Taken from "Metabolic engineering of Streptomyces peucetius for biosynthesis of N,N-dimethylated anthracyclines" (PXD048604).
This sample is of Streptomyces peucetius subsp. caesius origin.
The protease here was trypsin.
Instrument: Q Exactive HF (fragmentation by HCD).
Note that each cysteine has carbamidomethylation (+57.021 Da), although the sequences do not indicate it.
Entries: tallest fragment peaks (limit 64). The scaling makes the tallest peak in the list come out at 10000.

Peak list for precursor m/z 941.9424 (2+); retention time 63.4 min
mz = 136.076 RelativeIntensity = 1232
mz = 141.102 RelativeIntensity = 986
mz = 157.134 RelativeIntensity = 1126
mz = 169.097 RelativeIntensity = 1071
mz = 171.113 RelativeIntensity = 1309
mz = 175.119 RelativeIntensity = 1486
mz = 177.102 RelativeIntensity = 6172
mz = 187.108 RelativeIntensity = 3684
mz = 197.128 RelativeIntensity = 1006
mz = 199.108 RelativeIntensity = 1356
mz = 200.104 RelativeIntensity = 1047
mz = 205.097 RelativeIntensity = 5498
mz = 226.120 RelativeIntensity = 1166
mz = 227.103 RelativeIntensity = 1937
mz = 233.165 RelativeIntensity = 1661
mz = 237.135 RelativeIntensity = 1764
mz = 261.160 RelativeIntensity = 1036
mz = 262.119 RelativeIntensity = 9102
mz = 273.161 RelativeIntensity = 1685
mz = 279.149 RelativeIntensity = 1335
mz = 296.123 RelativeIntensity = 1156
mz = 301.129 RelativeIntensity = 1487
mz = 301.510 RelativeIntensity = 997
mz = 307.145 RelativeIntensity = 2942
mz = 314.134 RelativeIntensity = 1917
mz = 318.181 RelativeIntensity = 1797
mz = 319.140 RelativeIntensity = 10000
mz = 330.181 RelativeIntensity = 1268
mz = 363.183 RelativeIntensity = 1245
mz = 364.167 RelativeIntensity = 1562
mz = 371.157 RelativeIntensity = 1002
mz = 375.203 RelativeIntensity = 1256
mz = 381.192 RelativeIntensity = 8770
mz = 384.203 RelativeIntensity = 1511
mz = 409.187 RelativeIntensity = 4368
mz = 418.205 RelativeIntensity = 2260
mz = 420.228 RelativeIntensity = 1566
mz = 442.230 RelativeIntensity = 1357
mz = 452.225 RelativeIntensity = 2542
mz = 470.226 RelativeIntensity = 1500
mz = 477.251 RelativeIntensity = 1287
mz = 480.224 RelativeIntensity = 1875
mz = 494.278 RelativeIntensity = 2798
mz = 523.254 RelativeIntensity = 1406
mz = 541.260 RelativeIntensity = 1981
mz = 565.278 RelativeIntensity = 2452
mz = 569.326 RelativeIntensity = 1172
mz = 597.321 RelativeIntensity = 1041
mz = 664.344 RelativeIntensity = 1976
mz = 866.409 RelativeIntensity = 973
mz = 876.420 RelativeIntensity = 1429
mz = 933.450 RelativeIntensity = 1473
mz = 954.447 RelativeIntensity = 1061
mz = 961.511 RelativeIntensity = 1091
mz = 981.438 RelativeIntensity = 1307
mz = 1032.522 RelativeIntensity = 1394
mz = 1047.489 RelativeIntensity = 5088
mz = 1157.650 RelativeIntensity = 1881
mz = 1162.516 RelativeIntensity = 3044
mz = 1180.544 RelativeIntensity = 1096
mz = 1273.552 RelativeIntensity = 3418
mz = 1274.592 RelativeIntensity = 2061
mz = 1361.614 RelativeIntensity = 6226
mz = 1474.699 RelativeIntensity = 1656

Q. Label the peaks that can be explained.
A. {"Imm-Y": 136.076, "a2": 177.102, "internal AQ": 200.104, "b2": 205.097, "internal FI-CO": 233.165, "internal VH": 237.135, "internal FI": 261.160, "b3": 262.119, "y2-H2O": 301.129, "internal GFI": 318.181, "y2": 319.140, "a4": 381.192, "internal FVH": 384.203, "b4": 409.187, "y3": 418.205, "y4": 565.278, "y5": 664.344, "y7": 876.420, "y8": 933.450, "y10": 1047.489, "y11": 1162.516, "y12-NH3": 1273.552, "y13": 1361.614, "y14": 1474.699}

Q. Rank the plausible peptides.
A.
1. GFGFIAQDGGGPDVFVHY, 99%

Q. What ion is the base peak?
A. Peak at m/z 319.140, assigned y2: the last 2 residues (HY), charge 1+.

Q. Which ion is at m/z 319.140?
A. m/z 319.140 represents y2, namely the last 2 residues (HY), charge 1+.

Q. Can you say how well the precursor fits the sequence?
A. +0.9 ppm, based on a calculated m/z of 941.9416.

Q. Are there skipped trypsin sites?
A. No site was missed.